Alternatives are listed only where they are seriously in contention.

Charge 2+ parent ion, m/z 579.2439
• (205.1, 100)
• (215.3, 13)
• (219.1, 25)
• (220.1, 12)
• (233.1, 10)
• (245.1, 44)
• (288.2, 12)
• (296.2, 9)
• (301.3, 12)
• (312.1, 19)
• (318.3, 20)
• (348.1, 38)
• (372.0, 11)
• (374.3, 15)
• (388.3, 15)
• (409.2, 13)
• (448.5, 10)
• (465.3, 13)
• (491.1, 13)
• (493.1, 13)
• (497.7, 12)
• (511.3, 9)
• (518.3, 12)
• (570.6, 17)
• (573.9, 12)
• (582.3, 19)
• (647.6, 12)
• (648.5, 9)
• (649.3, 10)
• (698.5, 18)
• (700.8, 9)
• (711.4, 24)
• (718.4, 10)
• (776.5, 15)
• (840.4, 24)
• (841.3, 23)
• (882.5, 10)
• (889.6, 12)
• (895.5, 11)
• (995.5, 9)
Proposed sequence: M[Oxidation]AEYAEELW, 99%
Modified residues: oxidation on M1
Mass error: -1.2 ppm
Intensity explained: 40%
Cleavages seen: 7 of 8
Precursor neutral mass: 1156.473 Da
Specificity: one end was not made by the enzyme
Identified fragments: 205.1 y1, 348.1 b3, 219.1 b2, 840.4 b7, 711.4 b6, 318.3 y2, 582.3 b5, 570.6 precursor-H2O(2+), 511.3 b4

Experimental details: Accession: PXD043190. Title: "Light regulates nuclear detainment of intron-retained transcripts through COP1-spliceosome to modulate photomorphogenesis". The analysed material came from Arabidopsis thaliana. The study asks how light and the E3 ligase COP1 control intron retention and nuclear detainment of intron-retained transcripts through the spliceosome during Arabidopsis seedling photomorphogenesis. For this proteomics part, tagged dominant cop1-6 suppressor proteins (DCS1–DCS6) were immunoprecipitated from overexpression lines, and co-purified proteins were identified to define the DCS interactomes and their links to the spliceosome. The sample was digested using trypsin. Fragment spectra were generated by HCD and measured on Orbitrap Fusion. Expect fragment mass errors of up to 0.5 m/z.